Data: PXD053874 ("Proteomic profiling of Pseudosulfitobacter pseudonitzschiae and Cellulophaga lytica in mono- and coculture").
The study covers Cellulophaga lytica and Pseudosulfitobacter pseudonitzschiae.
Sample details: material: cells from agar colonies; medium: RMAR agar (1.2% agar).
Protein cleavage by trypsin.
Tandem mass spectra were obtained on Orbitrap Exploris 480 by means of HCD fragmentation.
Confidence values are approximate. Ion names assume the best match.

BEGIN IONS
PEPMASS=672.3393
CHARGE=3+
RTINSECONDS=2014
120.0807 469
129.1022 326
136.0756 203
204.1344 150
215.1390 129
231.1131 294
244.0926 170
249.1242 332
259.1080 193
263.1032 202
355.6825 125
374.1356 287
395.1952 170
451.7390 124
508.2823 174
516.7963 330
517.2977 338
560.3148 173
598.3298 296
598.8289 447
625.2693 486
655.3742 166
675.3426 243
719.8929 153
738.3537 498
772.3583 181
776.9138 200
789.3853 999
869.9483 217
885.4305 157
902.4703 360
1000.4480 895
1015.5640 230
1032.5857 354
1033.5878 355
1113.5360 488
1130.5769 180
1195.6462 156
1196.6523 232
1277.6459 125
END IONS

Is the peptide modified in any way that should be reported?
Yes, the following: cyclisation to pyroglutamate on the N-terminus.

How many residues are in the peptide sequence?
16 amino acid residues.

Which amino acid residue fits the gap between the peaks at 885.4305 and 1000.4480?
The residue mass of aspartate (D) is 115.0269, which matches the gap of 115.0175.

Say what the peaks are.
- imm. F, 120.0807
- FD internal, 263.1032
- y6++, 395.1952
- y7++, 451.7390
- y8++, 508.2823
- y4, 560.3148
- b5, 625.2693
- y5, 675.3426
- b6, 738.3537
- y6-NH3, 772.3583
- y6, 789.3853
- b7, 885.4305
- y7, 902.4703
- b8, 1000.4480
- b9, 1113.5360
- y9, 1130.5769
- y10, 1277.6459

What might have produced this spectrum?
[-17.0265]-QRDNQIFDLINDEKQR 0.99

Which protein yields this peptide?
Serine hydroxymethyltransferase (glyA, F0R9X8, Cellulophaga lytica), residues 2 to 17.

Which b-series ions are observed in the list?
b5, b6, b7, b8 and b9.

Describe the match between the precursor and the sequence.
m/z (calc) = 672.3362; error = +4.6 ppm.

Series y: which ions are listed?
y4, y5, y6, y7, y8, y9 and y10.